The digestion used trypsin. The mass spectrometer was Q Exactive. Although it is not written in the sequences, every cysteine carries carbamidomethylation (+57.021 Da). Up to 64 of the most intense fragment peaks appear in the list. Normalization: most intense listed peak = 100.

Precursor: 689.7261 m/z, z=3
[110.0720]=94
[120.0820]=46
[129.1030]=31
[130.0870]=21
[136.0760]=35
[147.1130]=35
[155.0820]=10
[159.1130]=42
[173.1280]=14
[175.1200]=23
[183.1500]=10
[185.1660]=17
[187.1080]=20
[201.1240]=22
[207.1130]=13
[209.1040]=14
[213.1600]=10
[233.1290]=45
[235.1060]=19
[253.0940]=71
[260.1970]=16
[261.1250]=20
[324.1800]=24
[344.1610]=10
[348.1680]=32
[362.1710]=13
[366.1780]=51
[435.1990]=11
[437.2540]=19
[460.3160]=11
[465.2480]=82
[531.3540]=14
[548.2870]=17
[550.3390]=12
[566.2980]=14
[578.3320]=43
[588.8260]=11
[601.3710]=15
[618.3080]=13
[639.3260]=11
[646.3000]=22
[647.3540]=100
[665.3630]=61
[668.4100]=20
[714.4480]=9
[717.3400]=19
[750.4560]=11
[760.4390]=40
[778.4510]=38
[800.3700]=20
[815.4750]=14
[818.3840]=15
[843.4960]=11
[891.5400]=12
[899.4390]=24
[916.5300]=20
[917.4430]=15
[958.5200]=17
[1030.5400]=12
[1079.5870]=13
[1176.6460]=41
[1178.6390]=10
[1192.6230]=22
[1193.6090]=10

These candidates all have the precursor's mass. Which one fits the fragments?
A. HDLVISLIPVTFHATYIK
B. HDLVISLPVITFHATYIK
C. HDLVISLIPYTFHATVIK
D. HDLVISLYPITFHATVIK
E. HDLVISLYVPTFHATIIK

HDLVISLIPYTFHATVIK, candidate C. b and y ions with a match: 13 for A, 9 for B, 18 for C, 14 for D and 9 for E.

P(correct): 99%
Interpreted peaks: 110.07 immonium H, 120.08 immonium F, 129.10 y(1)-H2O, 130.09 y(1)-NH3, 136.08 immonium Y, 147.11 y(1), 173.13 internal-IS-CO, 185.17 internal-LV-CO, 201.12 internal-IS, 209.10 internal-HA, 213.16 internal-LV, 233.13 b(4)^2+, 253.09 b(2), 260.20 y(2), 261.13 internal-PY, 324.18 b(6)-H2O^2+, 344.16 internal-PYT-H2O, 348.17 b(3)-H2O, 362.17 internal-PYT, 366.18 b(3), 437.25 a(4), 460.32 y(4), 465.25 b(4), 531.35 y(5), 550.34 a(5), 578.33 b(5), 588.83 y(10)^2+, 646.30 internal-PYTFH, 647.35 b(6)-H2O, 665.36 b(6), 668.41 y(6), 717.34 internal-PYTFHA, 750.46 a(7), 760.44 b(7)-H2O, 778.45 b(7), 815.48 y(7), 891.54 b(8), 916.53 y(8), 1079.59 y(9), 1176.65 y(10)